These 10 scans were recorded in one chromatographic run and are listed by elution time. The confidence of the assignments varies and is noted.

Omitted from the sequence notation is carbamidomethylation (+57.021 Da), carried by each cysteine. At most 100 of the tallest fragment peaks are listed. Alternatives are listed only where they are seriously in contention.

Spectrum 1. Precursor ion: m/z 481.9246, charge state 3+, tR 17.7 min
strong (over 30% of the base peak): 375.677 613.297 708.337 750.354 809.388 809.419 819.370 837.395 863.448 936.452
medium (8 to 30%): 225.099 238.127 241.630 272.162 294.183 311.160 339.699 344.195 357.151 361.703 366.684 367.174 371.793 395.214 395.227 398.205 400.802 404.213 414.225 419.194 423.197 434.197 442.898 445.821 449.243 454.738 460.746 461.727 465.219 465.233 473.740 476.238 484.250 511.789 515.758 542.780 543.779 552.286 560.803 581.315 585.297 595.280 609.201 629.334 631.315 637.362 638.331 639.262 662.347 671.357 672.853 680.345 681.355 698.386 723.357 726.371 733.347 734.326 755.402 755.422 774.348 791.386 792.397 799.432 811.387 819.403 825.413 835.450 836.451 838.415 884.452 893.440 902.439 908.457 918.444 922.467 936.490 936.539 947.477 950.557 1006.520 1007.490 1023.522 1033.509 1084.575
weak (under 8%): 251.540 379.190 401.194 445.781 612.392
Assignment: VSHTRPEEITFK
Reliability: 0.90
Lower-ranked matches: n/a
Elemental formula: C64H102N18O20 | Precursor error: +0.1 ppm | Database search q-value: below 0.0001 | Source protein: Complement C3-like (LOC116064053, A0A8D0AA77) | Location: 1436-1447 | Precursor neutral mass: 1442.752 Da | Residues whose order the peaks leave open: T4-R5, P6-E7, F11-K12
Peak assignments:
936.452	b8+
863.448	y7+
294.183	y2+
637.362	y5+
560.803	y9++
672.853	y11++
908.457	a8+
581.315	b5+
918.444	b8-H2O+
552.286	y9-NH3++
404.213	b7++
629.334	y10++
395.227	y3+

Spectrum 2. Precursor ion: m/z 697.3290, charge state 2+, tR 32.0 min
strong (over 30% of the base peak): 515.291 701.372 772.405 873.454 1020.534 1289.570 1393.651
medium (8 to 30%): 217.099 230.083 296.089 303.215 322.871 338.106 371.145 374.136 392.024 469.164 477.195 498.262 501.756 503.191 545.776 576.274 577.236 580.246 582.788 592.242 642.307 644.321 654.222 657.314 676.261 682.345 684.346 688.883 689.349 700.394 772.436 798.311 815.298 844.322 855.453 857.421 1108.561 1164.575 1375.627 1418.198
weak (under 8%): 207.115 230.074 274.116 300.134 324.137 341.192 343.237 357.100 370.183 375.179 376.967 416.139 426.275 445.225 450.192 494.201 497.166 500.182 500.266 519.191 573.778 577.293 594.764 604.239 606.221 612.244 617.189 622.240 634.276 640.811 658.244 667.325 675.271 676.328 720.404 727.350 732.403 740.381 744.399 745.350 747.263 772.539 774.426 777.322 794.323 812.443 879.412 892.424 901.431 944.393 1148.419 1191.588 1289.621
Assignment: NDGSFTAWPDRK
Reliability: 0.99
Lower-ranked matches: n/a
Elemental formula: C61H88N18O20 | Precursor error: +0.9 ppm | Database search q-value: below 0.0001 | Precursor neutral mass: 1392.643 Da | Residues whose order the peaks leave open: N1-D2, G3-S4, P9-D10, R11-K12
Peak assignments:
515.291	y4+
1393.651	precursor+
701.372	y5+
873.454	y7+
772.405	y6+
1020.534	y8+
303.215	y2+
374.136	b4+
498.262	y4-NH3+
503.191	b5-H2O+
676.261	b7-NH3+
545.776	y9-NH3++
684.346	y5-NH3+
855.453	y7-H2O+
501.756	y8-H2O++
582.788	y10++
1164.575	y10+
622.240	b6+
230.074	b2+
604.239	b6-H2O+
675.271	b7-H2O+
573.778	y10-H2O++
357.100	b4-NH3+

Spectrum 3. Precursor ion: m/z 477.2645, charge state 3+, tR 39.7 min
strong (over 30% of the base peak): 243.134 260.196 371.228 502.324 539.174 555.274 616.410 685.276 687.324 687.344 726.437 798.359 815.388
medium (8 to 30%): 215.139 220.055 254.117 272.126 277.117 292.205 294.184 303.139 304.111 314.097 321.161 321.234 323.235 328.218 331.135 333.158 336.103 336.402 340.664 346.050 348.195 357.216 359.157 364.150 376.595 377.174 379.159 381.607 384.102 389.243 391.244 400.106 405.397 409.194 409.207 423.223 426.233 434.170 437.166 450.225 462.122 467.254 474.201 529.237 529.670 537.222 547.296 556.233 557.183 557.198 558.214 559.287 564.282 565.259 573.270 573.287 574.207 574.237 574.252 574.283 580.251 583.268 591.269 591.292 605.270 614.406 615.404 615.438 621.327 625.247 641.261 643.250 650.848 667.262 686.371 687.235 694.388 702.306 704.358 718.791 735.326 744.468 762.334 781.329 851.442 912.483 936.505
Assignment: LKDSENQILELK
Reliability: 0.90
Lower-ranked matches: n/a
Elemental formula: C62H108N16O22 | Precursor error: -7.5 ppm | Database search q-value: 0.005 | Source protein: Cerebellin-1-like (LOC116053270, A0A8C9X4C0) | Location: 66-77 | Precursor neutral mass: 1428.772 Da | Residues whose order the peaks leave open: L1-D3, S4-E5, L11-K12
Peak assignments:
502.324	y4+
555.274	b5-H2O+
371.228	y3-H2O+
726.437	y6-NH3+
815.388	b7+
687.324	b6+
798.359	b7-NH3+
260.196	y2+
615.404	y5+
573.287	b5+
426.233	b4-H2O+
357.216	b3+
389.243	y3+

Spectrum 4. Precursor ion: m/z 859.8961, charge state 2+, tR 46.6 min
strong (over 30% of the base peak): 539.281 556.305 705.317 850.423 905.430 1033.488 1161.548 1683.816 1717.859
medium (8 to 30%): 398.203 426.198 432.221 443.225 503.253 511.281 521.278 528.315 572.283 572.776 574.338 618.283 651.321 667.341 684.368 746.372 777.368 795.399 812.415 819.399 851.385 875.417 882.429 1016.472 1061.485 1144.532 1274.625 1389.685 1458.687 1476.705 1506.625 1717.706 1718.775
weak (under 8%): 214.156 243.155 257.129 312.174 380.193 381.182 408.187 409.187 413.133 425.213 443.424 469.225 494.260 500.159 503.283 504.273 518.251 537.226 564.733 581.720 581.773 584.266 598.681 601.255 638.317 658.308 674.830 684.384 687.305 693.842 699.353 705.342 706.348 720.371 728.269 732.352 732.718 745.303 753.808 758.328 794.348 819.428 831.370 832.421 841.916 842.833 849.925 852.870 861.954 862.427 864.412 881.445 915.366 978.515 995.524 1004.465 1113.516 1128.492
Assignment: IVDSNEGEEPEEMLK
Reliability: 0.90
Lower-ranked matches: n/a
Elemental formula: C71H115N17O30S | Precursor error: +3.5 ppm | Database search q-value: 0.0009 | Source protein: Macrophage-capping protein (capgb, A0A8D0D777) | Location: 205-219 | Precursor neutral mass: 1717.778 Da | Residues whose order the peaks leave open: I1-V2, D3-E6, P10-K15
Peak assignments:
1718.775	precursor+
503.253	y4-NH3+
746.372	y6+
851.385	precursor-NH3++
1061.485	y9+
875.417	y7+
1506.625	y13+
753.808	y13++
794.348	y14-H2O++
658.308	b6+
687.305	y12-H2O++
1004.465	y8+
745.303	y13-NH3++
Further peaks fit a co-eluting peptide: QISNLQQSISDAEQR [z=2] - y3+ 432.221, b4+ 443.225, b5+ 556.305, y5+ 618.283, b6+ 684.368, y6+ 705.317, y8+ 905.430, y9+ 1033.488, y10+ 1161.548, y11+ 1274.625

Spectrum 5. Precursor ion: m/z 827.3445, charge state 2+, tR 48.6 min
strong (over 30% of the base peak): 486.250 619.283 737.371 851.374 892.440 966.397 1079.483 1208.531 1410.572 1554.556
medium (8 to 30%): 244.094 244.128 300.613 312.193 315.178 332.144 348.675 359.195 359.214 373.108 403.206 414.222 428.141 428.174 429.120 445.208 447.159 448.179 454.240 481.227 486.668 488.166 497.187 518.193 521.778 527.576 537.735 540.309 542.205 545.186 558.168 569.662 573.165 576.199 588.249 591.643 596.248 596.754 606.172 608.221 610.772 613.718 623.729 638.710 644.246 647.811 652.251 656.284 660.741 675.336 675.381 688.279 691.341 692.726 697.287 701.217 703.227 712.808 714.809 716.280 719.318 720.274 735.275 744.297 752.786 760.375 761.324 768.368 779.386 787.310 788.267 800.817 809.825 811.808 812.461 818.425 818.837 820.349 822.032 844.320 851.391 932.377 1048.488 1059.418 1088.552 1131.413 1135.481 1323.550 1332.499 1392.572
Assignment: DQSDELDCWEQTK
Reliability: 0.99
Lower-ranked matches: n/a
Elemental formula: C67H100N18O29S | Precursor error: +7.3 ppm | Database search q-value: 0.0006 | Source protein: Low-density lipoprotein receptor-related protein 2-like (LOC116048902, A0A8C9XQ48) | Location: 1286-1298 | Precursor neutral mass: 1652.674 Da | Residues whose order the peaks leave open: D1-Q2, W9-K13
Peak assignments:
966.397	y7+
1079.483	y8+
851.374	y6+
1208.531	y9+
1410.572	y11+
818.837	precursor-NH3++
697.287	y11-NH3++
1323.550	y10+
691.341	y5+
558.168	b5-NH3+
359.195	y3-NH3+
688.279	b6+
428.141	b4-H2O+
518.193	int. ELDC
1131.413	b9-H2O+
244.094	b2+
596.248	y9-NH3++
1392.572	y11-H2O+
429.120	b4-NH3+

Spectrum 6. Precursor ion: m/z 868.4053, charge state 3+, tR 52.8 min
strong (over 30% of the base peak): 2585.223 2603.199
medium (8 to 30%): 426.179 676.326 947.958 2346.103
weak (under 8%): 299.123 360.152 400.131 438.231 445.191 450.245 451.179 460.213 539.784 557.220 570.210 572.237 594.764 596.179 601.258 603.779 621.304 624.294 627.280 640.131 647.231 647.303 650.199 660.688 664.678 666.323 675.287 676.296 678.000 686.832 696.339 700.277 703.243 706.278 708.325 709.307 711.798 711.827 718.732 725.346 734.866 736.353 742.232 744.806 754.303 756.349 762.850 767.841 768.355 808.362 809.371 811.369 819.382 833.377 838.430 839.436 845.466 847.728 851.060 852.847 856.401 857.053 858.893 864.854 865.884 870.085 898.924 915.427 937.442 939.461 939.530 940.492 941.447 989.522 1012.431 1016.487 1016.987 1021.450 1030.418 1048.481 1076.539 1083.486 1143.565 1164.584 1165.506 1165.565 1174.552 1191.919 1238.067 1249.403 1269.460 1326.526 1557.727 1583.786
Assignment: EQWQHVELSDSTSHTITDAYAGK
Reliability: 0.99
Lower-ranked matches: n/a
Elemental formula: C112H167N31O41 | Precursor error: +0.2 ppm | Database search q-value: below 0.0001 | Source protein: Ciliary neurotrophic factor receptor subunit alpha (cntfr, A0A8D0AGX3) | Location: 251-273 | Precursor neutral mass: 2602.194 Da | Residues whose order the peaks leave open: E1-Q2, W3-Q4, E7-D10, S11-S13, D18-A19, Y20-K23
Peak assignments:
2603.199	precursor+
2346.103	y21+
947.958	y18++
676.326	y13++
426.179	b3-H2O+
939.461	y9+
1083.486	b19++
768.355	y15-H2O++
725.346	y7+
709.307	b5+
1076.539	y10+
711.827	b12-H2O++
438.231	y4+
839.436	y8+ M+1
445.191	int. ELSD
838.430	y8+
808.362	b6+
708.325	y7-NH3+
572.237	b4+
460.213	b7-H2O++
1016.487	y19++
451.179	int. TDAY
624.294	y6+

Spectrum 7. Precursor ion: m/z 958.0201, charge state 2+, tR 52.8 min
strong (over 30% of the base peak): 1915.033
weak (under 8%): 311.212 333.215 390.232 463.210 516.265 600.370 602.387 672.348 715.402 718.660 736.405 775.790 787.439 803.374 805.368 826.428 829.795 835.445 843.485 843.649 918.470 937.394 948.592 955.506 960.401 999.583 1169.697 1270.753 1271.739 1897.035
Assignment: TEITAETGLVGKDPAVSVK
Reliability: 0.90
Lower-ranked matches: n/a
Elemental formula: C83H143N21O30 | Precursor error: -2.8 ppm | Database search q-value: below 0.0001 | Precursor neutral mass: 1914.026 Da | Residues whose order the peaks leave open: T1-A5, V10-G11, P14-V16, V18-K19
Peak assignments:
1915.033	precursor+
600.370	y6+
999.583	y10+
1169.697	y12+
715.402	y7+
803.374	b8+
516.265	b5+
843.485	y8+
333.215	y3+
835.445	b17++
1270.753	y13+
826.428	b17-H2O++

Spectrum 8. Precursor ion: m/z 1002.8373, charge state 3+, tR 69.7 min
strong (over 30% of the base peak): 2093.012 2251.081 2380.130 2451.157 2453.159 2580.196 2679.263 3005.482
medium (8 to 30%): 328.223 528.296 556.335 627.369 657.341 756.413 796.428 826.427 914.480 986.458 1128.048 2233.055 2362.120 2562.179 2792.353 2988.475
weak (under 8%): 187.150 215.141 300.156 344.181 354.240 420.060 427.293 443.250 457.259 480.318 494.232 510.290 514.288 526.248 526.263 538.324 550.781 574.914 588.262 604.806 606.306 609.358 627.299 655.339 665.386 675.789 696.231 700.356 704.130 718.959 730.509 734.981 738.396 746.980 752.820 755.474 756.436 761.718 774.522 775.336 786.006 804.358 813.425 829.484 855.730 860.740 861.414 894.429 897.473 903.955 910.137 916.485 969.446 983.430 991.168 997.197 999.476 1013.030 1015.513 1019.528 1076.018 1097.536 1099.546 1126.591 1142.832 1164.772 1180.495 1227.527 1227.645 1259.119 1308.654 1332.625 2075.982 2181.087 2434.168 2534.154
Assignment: TLLVEAEGTPQM(ox)VSHNALLCPAEGPVEK
Reliability: 0.90
Lower-ranked matches: n/a
Elemental formula: C129H212N34O44S2 | Precursor error: +2.1 ppm | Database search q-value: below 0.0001 | Source protein: Alpha-2-macroglobulin-like (LOC116038854, A0A8C9Y2E2) | Location: 933-960 | Precursor neutral mass: 3005.490 Da | Residues whose order the peaks leave open: T1-L2, P10-L18, P21-K28
Peak assignments:
2580.196	y24+
2251.081	y21+
2093.012	y19+
2451.157	y23+
2679.263	y25+
2380.130	y22+
2792.353	y26+
756.413	b7+
826.427	y8+
556.335	b5+
328.223	b3+
2362.120	y22-H2O+
914.480	b9+
627.369	b6+
986.458	y9+
2562.179	y24-H2O+
2233.055	y21-H2O+
609.358	b6-H2O+
427.293	b4+
1097.536	y20++
2075.982	y19-NH3+
2434.168	y23-NH3+
2181.087	b20+
538.324	b5-H2O+
813.425	b8+
1099.546	y10+
215.141	b2+
738.396	b7-H2O+
969.446	y9-NH3+
1259.119	b24-H2O++
300.156	int. VEA

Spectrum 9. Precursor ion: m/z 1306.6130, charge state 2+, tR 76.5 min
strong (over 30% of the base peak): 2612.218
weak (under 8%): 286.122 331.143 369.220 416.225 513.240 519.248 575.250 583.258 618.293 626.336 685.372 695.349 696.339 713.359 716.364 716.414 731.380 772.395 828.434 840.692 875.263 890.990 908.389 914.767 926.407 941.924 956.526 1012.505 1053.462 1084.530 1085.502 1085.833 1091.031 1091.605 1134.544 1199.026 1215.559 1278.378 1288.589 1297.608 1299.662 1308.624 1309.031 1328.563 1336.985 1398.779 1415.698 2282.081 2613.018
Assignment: CAVISSIPAGQTVEFQCVNGFDGR
Reliability: 0.90
Lower-ranked matches: n/a
Elemental formula: C111H174N32O37S2 | Precursor error: -1.7 ppm | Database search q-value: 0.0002 | Source protein: Si:ch211-215k15.4 (LOC116036022, A0A8D0CX14) | Location: 282-305 | Precursor neutral mass: 2611.211 Da | Residues whose order the peaks leave open: C1-V3, I4-S6, A9-Q11, T12-V13, E14-R24
Peak assignments:
2612.218	precursor+
731.380	b7+
2282.081	y21+
713.359	b7-H2O+
618.293	b6+
331.143	b3+
513.240	b5-H2O+
1297.608	precursor-H2O++
828.434	b8+
1084.530	b11+
1328.563	y11+

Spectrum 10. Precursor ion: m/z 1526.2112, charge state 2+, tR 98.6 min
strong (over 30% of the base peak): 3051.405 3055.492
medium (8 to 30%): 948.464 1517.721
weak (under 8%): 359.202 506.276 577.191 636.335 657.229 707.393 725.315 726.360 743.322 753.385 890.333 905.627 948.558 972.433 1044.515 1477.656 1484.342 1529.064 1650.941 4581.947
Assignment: DPDQSTVDIVEMFDINNGIPSMQNPFK
Reliability: 0.60
Lower-ranked matches: n/a
Precursor neutral mass: 3050.408 Da
Peak assignments:
3051.405	precursor+
1517.721	precursor-NH3++
948.464	y8+
743.322	b7+
1477.656	b13+
1044.515	y9-NH3+
725.315	b7-H2O+

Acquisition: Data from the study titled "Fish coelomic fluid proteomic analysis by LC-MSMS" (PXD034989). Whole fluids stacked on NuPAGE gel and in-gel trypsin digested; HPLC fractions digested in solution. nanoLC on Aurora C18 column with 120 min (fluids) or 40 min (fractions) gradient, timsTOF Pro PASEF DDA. Proteolysis: trypsin. Data acquired on timsTOF Pro.